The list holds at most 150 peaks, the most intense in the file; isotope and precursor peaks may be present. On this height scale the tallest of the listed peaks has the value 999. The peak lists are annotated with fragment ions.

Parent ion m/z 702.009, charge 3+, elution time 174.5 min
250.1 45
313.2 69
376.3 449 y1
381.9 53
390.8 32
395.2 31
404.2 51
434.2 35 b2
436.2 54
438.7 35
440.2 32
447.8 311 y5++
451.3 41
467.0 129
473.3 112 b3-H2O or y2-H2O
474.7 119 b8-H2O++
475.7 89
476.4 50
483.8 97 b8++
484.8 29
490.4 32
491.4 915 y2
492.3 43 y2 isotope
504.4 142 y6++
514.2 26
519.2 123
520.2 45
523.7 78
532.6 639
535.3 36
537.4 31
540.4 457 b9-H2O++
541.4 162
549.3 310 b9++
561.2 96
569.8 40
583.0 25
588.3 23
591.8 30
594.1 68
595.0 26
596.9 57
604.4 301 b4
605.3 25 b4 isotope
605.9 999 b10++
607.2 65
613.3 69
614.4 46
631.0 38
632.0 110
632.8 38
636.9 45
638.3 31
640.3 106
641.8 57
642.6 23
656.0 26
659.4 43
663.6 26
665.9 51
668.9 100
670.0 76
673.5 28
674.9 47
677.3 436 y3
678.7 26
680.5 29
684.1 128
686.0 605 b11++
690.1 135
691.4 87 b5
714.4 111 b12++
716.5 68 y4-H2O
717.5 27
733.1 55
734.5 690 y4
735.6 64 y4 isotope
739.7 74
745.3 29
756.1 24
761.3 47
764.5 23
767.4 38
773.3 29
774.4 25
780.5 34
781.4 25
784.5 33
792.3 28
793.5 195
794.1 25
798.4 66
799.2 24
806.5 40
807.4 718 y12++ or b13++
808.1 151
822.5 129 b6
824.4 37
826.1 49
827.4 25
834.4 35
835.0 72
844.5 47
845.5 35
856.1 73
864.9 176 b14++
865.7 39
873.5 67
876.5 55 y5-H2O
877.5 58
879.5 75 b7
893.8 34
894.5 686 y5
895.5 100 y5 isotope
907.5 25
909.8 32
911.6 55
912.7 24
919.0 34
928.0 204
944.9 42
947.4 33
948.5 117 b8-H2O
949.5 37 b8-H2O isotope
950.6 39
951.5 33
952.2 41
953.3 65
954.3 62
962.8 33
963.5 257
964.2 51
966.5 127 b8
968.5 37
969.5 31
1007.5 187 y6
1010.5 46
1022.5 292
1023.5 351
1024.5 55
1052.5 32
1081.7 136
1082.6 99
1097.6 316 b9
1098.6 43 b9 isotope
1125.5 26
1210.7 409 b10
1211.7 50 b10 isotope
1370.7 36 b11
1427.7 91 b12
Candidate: (+229.16)-GM(+15.99)GLSMGSMIC(+57.02)GWDK(+229.16) (0.80); else (+229.16)-GMGLSM(+15.99)GSMIC(+57.02)GWDK(+229.16) (0.20)
Organism: Homo sapiens; Measured neutral mass: 2103.005 Da

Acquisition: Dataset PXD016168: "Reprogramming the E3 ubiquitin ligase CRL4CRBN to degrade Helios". The biological source of the sample is Homo sapiens. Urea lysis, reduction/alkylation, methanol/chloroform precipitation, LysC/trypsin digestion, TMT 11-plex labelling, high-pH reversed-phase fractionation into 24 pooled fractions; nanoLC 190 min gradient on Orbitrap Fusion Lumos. Proteolysis was carried out with trypsin. Mass spectrometer: Orbitrap Fusion Lumos. Fragmentation method: CID. The fragment scans are low resolution (about ±0.5 m/z).